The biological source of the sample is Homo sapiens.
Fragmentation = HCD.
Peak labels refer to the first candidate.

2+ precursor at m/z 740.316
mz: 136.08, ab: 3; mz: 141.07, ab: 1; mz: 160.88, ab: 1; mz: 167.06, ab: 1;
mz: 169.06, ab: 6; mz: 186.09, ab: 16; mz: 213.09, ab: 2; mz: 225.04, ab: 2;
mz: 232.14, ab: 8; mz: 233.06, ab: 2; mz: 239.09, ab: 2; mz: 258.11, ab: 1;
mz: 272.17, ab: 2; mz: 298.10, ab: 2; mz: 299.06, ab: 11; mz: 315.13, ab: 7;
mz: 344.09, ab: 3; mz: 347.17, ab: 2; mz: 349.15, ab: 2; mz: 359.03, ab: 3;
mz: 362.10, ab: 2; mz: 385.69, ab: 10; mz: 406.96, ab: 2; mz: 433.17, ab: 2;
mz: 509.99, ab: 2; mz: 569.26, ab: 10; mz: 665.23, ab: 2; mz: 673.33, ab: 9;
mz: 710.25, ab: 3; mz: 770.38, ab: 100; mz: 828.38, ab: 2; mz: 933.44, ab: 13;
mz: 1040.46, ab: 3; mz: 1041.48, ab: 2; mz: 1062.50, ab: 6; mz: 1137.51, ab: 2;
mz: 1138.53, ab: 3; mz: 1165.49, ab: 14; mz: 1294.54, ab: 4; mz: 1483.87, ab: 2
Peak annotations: 232.14 = y2, 347.17 = y3, 673.33 = y6, 770.38 = y7, 385.69 = y7^2, 933.44 = y8, 1062.50 = y9, 258.11 = b2, 710.25 = b5, 136.08 = immonium Y
Best hit: QEC[Carbamidomethyl]EYPPTQDGR
Confidence: high, 99%
Mods: carbamidomethylation on C3 | Bonds covered: 7 of 11 | Protein: Methionine aminopeptidase 2 (METAP2, P50579) | Protein's organism: Homo sapiens | Measured neutral mass: 1478.617 Da | Order not shown by the fragments: Q1-E2, P7-Q9, G11-R12